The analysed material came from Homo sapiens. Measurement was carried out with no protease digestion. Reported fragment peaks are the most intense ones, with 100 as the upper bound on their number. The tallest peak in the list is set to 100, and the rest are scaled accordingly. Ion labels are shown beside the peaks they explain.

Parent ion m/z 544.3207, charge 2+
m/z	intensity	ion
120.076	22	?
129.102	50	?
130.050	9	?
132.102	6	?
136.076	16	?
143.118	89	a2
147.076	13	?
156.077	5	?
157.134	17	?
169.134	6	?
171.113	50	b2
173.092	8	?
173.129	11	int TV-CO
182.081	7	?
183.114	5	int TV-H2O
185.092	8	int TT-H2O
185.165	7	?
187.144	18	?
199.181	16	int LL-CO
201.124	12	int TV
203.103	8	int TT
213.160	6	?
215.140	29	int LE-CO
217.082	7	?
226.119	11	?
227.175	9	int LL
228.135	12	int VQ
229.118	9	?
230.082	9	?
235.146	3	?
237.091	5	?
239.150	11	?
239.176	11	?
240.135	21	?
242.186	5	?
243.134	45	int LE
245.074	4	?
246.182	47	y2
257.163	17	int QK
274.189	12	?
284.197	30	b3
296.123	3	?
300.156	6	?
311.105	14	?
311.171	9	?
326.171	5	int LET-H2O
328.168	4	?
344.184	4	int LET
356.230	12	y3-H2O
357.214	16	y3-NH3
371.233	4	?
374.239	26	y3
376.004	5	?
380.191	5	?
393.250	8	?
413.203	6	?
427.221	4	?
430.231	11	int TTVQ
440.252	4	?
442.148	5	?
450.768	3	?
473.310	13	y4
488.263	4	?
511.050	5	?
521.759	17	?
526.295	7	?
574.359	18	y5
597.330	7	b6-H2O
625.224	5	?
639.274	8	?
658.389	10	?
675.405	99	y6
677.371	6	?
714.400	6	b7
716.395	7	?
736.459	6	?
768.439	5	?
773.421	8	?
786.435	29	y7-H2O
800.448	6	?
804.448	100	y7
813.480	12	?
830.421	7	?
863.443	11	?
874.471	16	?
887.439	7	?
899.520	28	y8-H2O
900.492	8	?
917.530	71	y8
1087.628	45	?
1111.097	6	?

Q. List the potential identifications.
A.
1. GLLETTVQKV, probability 99%

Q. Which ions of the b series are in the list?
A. b2, b3 and b7.

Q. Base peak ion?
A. The signal at m/z 804.448 corresponds to y7, namely the last 7 residues (ETTVQKV), charge 1+.